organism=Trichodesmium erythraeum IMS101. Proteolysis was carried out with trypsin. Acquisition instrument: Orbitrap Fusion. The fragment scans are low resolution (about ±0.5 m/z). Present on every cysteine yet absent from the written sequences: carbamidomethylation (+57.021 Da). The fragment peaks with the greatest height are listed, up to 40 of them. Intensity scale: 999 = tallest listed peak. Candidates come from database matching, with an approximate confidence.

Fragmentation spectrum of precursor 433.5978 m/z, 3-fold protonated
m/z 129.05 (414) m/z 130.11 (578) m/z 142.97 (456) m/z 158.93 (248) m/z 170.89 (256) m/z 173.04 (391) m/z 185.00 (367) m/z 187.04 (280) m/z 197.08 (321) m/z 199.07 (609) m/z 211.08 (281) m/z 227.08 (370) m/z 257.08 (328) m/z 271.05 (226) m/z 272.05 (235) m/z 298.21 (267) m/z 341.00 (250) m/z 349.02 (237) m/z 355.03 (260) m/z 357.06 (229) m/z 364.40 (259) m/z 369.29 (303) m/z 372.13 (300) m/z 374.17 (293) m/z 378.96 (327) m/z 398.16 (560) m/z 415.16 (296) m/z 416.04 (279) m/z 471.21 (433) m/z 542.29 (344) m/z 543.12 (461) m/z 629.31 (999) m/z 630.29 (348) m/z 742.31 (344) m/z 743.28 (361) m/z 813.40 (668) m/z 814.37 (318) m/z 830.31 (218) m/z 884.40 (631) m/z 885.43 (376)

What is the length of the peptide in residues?
Peptide length = 13 residues.

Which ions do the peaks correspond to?
y1-H2O at 129.05, b2-H2O at 170.89, y8(3+) or y5(2+) at 272.05, y7(2+) at 372.13, b8(2+) at 378.96, b4 at 415.16, y4 at 471.21, y5 at 542.29, y6 at 629.31, y6 iso1 at 630.29, y7 at 742.31, y8 at 813.40, y8 iso1 at 814.37, y9 at 884.40, y9 iso1 at 885.43

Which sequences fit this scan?
#1 STLIAALSAARPK 99%

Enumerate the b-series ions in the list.
b4 and b8.

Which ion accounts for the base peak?
Peak at m/z 629.31, assigned y6: the last 6 residues (SAARPK), charge 1+.

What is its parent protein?
GTPase Obg (obg, Q10XA1), residues 173 to 185.